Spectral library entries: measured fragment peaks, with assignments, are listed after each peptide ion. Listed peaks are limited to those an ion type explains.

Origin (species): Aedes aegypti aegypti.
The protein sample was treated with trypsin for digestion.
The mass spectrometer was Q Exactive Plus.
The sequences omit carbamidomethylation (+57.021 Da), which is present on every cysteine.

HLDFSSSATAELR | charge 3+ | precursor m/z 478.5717
834.43;7 "y(8)",
816.42;8 "y(8)-H2O",
774.34;9 "b(7)",
756.33;21 "b(7)-H2O",
747.40;18 "y(7)",
729.39;19 "y(7)-H2O",
687.30;8 "b(6)",
669.30;22 "b(6)-H2O",
660.37;38 "y(6)",
642.36;16 "y(6)-H2O",
600.28;18 "b(5)",
589.33;100 "y(5)",
582.27;26 "b(5)-H2O",
513.25;50 "b(4)",
488.28;75 "y(4)",
485.25;8 "a(4)",
417.25;44 "y(3)",
366.18;37 "b(3)",
365.20;8 "y(7)-H2O(2+)",
348.17;18 "b(3)-H2O",
300.64;9 "b(5)(2+)",
295.17;7 "y(5)(2+)",
291.64;12 "b(5)-H2O(2+)",
288.20;61 "y(2)",
271.18;12 "y(2)-NH3",
251.15;40 "b(2)",
235.11;10 "internal-FS",
223.16;24 "a(2)",
175.12;44 "y(1)",
173.09;14 "internal-AT",
159.08;8 "internal-SA",
158.09;11 "y(1)-NH3",
155.08;20 "internal-AT-H2O",
145.10;14 "internal-AT-CO",
131.08;8 "internal-SA-CO",
120.08;35 "immonium F",
110.07;46 "immonium H"
Chance of being right: 0.99

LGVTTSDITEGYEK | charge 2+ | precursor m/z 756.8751
1243.57;100 "y(11)",
1225.56;14 "y(11)-H2O",
1142.52;78 "y(10)",
1124.52;7 "y(10)-H2O",
1041.47;80 "y(9)",
954.44;43 "y(8)",
839.41;29 "y(7)",
726.33;45 "y(6)",
625.28;18 "y(5)",
496.24;50 "y(4)",
371.23;15 "b(4)",
353.22;6 "b(4)-H2O",
276.16;17 "y(2)",
270.18;29 "b(3)",
258.14;32 "y(2)-H2O",
203.10;15 "internal-TT",
201.12;23 "internal-VT",
185.09;20 "internal-TT-H2O",
183.11;6 "internal-VT-H2O",
175.11;7 "internal-TT-CO",
173.13;6 "internal-VT-CO",
171.11;45 "b(2)",
157.10;23 "internal-GV",
147.11;34 "y(1)",
143.12;13 "a(2)",
136.08;82 "immonium Y",
130.09;26 "y(1)-NH3",
129.10;53 "y(1)-H2O",
102.06;6 "immonium E"
Chance of being right: 0.99

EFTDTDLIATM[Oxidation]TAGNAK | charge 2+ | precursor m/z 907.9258
1538.72;7 "y(15)",
1437.68;9 "y(14)",
1221.62;18 "y(12)",
1157.61;9 "y(12)-CH4SO",
1106.59;17 "y(11)",
1042.59;11 "y(11)-CH4SO",
993.50;51 "y(10)",
929.51;28 "y(10)-CH4SO",
880.42;100 "y(9)",
863.39;6 "y(9)-NH3",
862.40;8 "y(9)-H2O",
822.35;14 "b(7)",
816.42;52 "y(9)-CH4SO",
809.38;36 "y(8)",
804.34;18 "b(7)-H2O",
745.38;24 "y(8)-CH4SO",
708.33;16 "y(7)",
644.33;9 "y(7)-CH4SO",
576.23;16 "b(5)-H2O",
561.30;20 "y(6)",
493.19;6 "b(4)",
475.18;12 "b(4)-H2O",
460.25;15 "y(5)",
445.19;7 "internal-DTDL",
433.16;19 "internal-TDTD",
389.21;24 "y(4)",
378.16;6 "b(3)",
360.15;16 "b(3)-H2O",
332.19;7 "y(3)",
332.11;8 "internal-DTD",
330.17;8 "internal-TDL",
318.13;10 "internal-TDT",
300.12;8 "internal-TDT-H2O",
277.12;21 "b(2)",
259.11;10 "b(2)-H2O",
249.12;46 "a(2)",
218.15;9 "y(2)",
217.08;19 "internal-TD",
147.11;9 "y(1)",
129.10;8 "y(1)-H2O",
120.08;19 "immonium F"
Chance of being right: 0.99